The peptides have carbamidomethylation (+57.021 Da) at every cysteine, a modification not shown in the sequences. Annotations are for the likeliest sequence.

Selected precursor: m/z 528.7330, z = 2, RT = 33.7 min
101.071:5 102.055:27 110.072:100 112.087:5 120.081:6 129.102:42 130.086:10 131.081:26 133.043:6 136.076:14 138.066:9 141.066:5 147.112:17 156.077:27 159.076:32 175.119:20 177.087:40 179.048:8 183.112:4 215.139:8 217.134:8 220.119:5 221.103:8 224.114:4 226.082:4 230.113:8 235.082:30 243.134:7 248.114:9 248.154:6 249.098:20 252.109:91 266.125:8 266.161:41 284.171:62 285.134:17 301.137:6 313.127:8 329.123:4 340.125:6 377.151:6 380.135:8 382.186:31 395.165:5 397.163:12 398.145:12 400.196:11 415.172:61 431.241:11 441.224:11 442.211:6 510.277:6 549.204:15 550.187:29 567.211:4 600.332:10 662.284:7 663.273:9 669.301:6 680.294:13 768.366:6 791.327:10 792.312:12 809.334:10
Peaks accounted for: a1 at 101.071, immonium E at 102.055, immonium H at 110.072, y2-H2O at 159.076, y2 at 177.087, y3-H2O at 230.113, b2-H2O at 248.114, b2-NH3 at 249.098, b2 at 266.125, b3-H2O at 377.151, b3 at 395.165, b5-H2O at 549.204, b5-NH3 at 550.187, b5 at 567.211, b6-H2O at 662.284, b6-NH3 at 663.273, b6 at 680.294, y8 at 791.327, b7-NH3 at 792.312, b7 at 809.334
Call: QHEGDLEASA (confidence 99%)
Mods: none
Monoisotopic mass: 1055.4520 Da
Precursor error: -0.5 ppm
Backbone bonds with an ion: 6 of 9
Order not fixed by the main ion series: Q1-H2, G4-D5, S9-A10

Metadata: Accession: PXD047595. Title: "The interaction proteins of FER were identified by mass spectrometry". Taxonomy: Arabidopsis thaliana. Bead-bound IP proteins denatured in GdmCl, filter-aided (10 kDa) trypsin digestion, C18 StageTip desalting; nano-LC C18 90 min gradient on Q Exactive Plus, top-20 DDA HCD. Sample conditions: genotype: FER-GFP transgenic; treatment: FER-GFP pull-down. The proteins were cleaved with trypsin. Spectra were recorded on Q Exactive Plus using HCD fragmentation.